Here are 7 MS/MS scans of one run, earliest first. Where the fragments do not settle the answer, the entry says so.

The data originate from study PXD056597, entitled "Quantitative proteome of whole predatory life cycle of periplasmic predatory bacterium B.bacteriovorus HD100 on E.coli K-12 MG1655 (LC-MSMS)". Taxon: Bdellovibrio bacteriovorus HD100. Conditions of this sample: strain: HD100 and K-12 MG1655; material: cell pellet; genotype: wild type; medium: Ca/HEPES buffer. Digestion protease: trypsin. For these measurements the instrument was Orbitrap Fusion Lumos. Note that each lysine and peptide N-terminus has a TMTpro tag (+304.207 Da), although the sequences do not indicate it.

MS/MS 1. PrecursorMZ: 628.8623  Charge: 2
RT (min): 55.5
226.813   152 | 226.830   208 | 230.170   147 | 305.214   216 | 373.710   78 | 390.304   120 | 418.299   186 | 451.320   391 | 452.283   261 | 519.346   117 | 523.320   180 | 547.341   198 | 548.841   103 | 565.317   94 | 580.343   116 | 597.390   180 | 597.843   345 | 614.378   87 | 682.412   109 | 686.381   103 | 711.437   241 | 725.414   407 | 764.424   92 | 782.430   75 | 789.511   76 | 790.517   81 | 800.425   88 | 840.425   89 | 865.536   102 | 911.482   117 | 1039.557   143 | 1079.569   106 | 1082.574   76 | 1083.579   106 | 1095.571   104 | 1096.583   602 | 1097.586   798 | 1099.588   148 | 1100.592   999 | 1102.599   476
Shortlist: {"ITYISAER": "high"}
Modifications: only the fixed ones | Matched intensity: 9% | Backbone bonds with an ion: 3 of 7 | Species: Bdellovibrio bacteriovorus
Peak labels: 305.214 is cleaved tag; 418.299 is b(1); 390.304 is a(1); 519.346 is b(2); 682.412 is b(3)

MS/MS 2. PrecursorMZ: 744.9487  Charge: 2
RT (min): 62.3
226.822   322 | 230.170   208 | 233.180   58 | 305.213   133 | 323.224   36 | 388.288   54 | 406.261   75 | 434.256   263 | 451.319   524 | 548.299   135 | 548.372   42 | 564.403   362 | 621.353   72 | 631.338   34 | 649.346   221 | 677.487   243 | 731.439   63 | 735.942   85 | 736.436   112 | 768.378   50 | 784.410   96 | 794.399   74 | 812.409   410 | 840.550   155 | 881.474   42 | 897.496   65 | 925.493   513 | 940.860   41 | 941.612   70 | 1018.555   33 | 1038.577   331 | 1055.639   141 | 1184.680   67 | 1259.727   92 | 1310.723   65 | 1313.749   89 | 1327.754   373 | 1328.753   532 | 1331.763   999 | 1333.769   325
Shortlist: {"ENTYLLK": "very high"}
Modifications: only the fixed ones | Matched intensity: 53% | Backbone bonds with an ion: 6 of 6 | Species: Bdellovibrio bacteriovorus
Peak labels: 451.319 is y(1); 925.493 is b(5); 812.409 is b(4); 564.403 is y(2); 1038.577 is b(6); 434.256 is b(1); 677.487 is y(3); 649.346 is b(3); 840.550 is y(4); 1055.639 is y(6); 548.299 is b(2); 305.213 is cleaved tag; 736.436 is precursor-17(2+); 784.410 is a(4); 735.942 is precursor-18(2+); 406.261 is a(1); 794.399 is b(4)-18; 621.353 is a(3); 897.496 is a(5); 631.338 is b(3)-18

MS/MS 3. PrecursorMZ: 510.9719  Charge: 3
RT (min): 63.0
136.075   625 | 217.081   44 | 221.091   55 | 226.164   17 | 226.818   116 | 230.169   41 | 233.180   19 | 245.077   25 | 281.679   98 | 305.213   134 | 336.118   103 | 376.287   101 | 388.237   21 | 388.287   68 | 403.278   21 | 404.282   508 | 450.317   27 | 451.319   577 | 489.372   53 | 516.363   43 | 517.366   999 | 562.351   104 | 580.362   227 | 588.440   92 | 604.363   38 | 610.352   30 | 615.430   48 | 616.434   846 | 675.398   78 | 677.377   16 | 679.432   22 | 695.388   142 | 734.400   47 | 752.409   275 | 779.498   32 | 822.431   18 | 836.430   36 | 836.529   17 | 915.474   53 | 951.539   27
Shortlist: {"VLVYGDEK": "very high"}
Modifications: only the fixed ones | Matched intensity: 89% | Backbone bonds with an ion: 7 of 7 | Species: Bdellovibrio bacteriovorus
Peak labels: 517.366 is b(2); 616.434 is b(3); 136.075 is imm(Y); 451.319 is y(1); 404.282 is b(1); 752.409 is y(4); 580.362 is y(2); 695.388 is y(3); 305.213 is cleaved tag; 562.351 is y(2)-18; 336.118 is internal YGD; 376.287 is a(1); 281.679 is y(2)-18(2+); 588.440 is a(3); 221.091 is internal YG; 489.372 is a(2); 915.474 is y(5); 734.400 is y(4)-18; 217.081 is internal DE-28; 779.498 is b(4); 951.539 is b(6); 245.077 is internal DE; 226.164 is y(1)(2+); 677.377 is y(3)-18

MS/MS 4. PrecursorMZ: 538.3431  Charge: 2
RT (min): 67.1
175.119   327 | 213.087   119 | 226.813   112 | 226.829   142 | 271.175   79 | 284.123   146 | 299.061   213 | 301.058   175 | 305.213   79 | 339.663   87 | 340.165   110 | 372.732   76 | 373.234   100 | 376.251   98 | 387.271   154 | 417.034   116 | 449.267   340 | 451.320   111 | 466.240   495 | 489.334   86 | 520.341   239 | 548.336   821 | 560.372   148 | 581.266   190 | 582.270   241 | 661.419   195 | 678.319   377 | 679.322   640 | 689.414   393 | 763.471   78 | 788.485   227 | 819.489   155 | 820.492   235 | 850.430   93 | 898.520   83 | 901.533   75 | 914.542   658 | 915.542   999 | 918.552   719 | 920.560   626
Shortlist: {"ALAEVLR": "high"}
Modifications: only the fixed ones | Matched intensity: 17% | Backbone bonds with an ion: 6 of 6 | Species: Bdellovibrio bacteriovorus
Peak labels: 689.414 is b(4); 175.119 is y(1); 788.485 is b(5); 661.419 is a(4); 387.271 is y(3); 560.372 is b(3); 376.251 is b(1); 489.334 is b(2); 305.213 is cleaved tag; 271.175 is y(2)-17

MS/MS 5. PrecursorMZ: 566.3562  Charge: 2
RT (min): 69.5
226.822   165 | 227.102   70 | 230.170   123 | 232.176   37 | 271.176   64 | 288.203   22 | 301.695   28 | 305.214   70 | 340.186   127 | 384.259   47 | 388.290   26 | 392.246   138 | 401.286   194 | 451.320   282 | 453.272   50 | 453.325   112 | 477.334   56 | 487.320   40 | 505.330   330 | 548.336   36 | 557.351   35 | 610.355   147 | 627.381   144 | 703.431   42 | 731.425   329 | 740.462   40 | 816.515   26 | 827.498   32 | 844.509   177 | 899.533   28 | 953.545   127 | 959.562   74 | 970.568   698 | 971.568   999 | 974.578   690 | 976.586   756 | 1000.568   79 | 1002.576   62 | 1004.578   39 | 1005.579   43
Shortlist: {"SIPELLR": "moderate", "SLPELIR": "very low"}
Mass alone cannot separate the I and L versions.
Peak labels, assuming the first: 505.330 is b(2); 731.425 is b(4); 401.286 is y(3); 844.509 is b(5); 610.355 is y(5)-17; 627.381 is y(5); 392.246 is b(1); 340.186 is internal IPE; 305.214 is cleaved tag; 271.176 is y(2)-17; 477.334 is a(2); 453.272 is internal IPEL; 384.259 is y(3)-17; 703.431 is a(4); 487.320 is b(2)-18; 740.462 is y(6); 557.351 is precursor-18(2+); 816.515 is a(5); 288.203 is y(2)

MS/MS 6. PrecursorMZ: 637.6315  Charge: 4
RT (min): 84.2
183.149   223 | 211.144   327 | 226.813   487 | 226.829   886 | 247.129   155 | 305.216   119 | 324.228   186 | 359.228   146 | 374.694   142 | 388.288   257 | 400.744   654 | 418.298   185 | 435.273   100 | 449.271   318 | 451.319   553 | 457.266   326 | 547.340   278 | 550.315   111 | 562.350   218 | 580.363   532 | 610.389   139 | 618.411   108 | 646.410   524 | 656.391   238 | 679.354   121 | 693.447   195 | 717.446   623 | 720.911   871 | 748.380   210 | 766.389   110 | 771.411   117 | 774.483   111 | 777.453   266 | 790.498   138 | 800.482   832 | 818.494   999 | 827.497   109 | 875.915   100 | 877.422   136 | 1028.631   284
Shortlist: {"SSAESLKEIVTTIEK": "very high"}
Modifications: only the fixed ones | Matched intensity: 28% | Backbone bonds with an ion: 9 of 14 | Species: Bdellovibrio bacteriovorus
Peak labels: 720.911 is b(8)(2+); 451.319 is y(1); 580.363 is y(2); 777.453 is b(9)(2+); 656.391 is b(7)(2+); 562.350 is y(2)-18; 748.380 is b(5)-18; 693.447 is y(3); 679.354 is b(4); 305.216 is cleaved tag; 550.315 is b(3); 766.389 is b(5)

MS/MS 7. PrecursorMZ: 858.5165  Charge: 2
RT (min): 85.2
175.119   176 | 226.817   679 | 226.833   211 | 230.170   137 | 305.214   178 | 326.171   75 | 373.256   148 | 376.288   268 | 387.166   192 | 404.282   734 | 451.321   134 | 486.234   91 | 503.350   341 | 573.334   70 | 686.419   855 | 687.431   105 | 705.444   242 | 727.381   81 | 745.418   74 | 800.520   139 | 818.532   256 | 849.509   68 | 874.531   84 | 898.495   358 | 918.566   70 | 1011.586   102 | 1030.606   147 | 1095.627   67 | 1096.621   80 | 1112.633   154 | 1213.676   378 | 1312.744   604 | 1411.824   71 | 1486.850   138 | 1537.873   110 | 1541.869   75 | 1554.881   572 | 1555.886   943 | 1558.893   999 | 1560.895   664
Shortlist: {"VVTTLPDIAEVVR": "very high"}
Modifications: only the fixed ones | Matched intensity: 50% | Backbone bonds with an ion: 9 of 12 | Species: Bdellovibrio bacteriovorus
Peak labels: 686.419 is y(6); 404.282 is b(1); 1312.744 is y(12); 1213.676 is y(11); 898.495 is y(8); 503.350 is b(2); 376.288 is a(1); 818.532 is b(5); 705.444 is b(4); 305.214 is cleaved tag; 175.119 is y(1); 1112.633 is y(10); 373.256 is y(3); 1030.606 is b(7); 800.520 is b(5)-18; 687.431 is b(4)-18; 1011.586 is y(9); 326.171 is internal LPD; 573.334 is y(5); 849.509 is precursor-18(2+)